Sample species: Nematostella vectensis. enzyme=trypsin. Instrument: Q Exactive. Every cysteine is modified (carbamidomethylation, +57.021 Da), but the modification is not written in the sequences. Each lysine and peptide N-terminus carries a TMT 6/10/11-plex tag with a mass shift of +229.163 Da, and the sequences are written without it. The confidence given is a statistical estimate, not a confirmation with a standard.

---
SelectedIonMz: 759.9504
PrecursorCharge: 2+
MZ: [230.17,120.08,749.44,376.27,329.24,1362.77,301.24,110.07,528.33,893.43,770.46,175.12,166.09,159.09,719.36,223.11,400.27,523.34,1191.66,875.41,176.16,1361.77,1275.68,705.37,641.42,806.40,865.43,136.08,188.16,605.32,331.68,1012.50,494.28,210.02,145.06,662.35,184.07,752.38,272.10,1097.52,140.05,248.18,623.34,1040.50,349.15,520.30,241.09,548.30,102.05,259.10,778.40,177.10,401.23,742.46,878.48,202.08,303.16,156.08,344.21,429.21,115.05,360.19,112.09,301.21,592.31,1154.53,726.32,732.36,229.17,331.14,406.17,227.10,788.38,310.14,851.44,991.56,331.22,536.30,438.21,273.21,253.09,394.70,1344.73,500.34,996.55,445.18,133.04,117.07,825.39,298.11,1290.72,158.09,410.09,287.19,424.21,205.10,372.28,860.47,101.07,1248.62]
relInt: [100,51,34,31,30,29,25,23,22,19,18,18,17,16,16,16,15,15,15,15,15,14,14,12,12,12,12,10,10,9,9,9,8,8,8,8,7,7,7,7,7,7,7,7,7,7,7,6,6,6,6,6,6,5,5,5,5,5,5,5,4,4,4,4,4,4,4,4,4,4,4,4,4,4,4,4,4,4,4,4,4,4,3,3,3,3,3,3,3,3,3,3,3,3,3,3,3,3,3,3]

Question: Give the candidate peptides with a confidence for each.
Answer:
  VAQLEPEFK - 99%

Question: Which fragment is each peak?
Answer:
101.07: immonium Q
102.05: immonium E
120.08: immonium F
230.17: intact tag
301.24: a1
329.24: b1
372.28: a2
376.27: y1
400.27: b2
500.34: a3
523.34: y2
528.33: b3
641.42: b4
742.46: a5
749.44: y4
770.46: b5
860.47: y5-H2O
878.48: y5
991.56: y6
996.55: b7

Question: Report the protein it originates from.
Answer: Thioredoxin domain-containing protein (NEMVEDRAFT_v1g234225, A7RMT9), residues 51 to 59.